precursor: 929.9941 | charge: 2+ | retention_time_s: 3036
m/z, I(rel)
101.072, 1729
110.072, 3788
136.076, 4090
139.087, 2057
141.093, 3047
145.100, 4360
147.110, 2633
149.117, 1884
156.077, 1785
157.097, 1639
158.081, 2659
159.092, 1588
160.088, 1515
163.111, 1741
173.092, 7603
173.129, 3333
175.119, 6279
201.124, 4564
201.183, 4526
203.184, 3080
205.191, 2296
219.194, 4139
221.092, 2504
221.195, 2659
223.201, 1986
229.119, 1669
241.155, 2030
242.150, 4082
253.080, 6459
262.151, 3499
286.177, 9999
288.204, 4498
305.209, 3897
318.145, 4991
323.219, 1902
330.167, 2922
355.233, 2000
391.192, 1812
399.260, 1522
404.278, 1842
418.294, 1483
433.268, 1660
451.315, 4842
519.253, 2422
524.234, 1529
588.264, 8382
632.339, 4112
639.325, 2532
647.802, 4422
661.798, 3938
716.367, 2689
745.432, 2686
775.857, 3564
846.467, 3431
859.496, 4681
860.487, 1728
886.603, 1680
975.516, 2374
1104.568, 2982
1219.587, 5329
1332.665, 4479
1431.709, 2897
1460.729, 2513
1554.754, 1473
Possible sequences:
* TAILQLDEETILQESR (prob. 0.99)
Modifications: none | Formula: C79H135N21O30 | Calculated monoisotopic mass: 1857.9684 Da | Error: +2.8 ppm | Cleavages seen: 14 of 15 | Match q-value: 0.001 | Source protein: TraB domain-containing protein (C7M84_019648, A0A3R7PDT9) | Protein's organism: Penaeus vannamei | Stretches of unproven order: T1-A2
Annotation: 286.177 -> b3, 173.092 -> b2, 175.119 -> y1, 1219.587 -> y10, 1332.665 -> y11, 145.100 -> a2, 632.339 -> y5, 262.151 -> y2, 846.467 -> y7, 1104.568 -> y9, 745.432 -> y6, 1460.729 -> y12, 519.253 -> y4, 975.516 -> y8, 355.233 -> int(ILQ), 391.192 -> y3, 101.072 -> immonium Q, 399.260 -> b4

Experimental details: Derived from Penaeus vannamei. Recorded for this sample: material: hepatopancreas; treatment: white spot syndrome virus infection; time: 12 h post infection. Proteolytic enzyme: trypsin. Which instrument? Q Exactive HF.